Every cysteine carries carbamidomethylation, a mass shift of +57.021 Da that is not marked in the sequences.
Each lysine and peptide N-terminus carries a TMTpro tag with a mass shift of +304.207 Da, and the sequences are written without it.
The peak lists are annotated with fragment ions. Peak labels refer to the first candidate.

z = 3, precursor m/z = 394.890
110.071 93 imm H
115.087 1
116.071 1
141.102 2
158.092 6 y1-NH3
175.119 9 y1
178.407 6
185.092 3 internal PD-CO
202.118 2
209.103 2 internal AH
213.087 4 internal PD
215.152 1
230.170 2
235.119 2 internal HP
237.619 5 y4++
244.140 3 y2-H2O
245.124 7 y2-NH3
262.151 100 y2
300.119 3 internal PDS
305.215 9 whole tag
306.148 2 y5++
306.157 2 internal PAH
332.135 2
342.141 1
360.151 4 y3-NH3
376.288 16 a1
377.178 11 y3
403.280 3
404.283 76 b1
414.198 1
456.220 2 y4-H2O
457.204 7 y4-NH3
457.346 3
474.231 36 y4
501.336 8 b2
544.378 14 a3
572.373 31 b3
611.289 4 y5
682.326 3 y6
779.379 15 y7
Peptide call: VPAHPDSR
Conf.: high
Modified residues: only the fixed ones
Explained intensity: 95%
Bonds covered: 7 of 7
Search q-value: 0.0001
Source protein: Probable cytosolic iron-sulfur protein assembly protein CIAO1 (CIAO1, O76071)
Observed mass: 1181.648 Da
Order not shown by the fragments: none

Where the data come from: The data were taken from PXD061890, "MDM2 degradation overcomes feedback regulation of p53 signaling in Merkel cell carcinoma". Taxonomy: Homo sapiens. The protease here was trypsin. Recorded with HCD fragmentation (instrument: Orbitrap Fusion Lumos).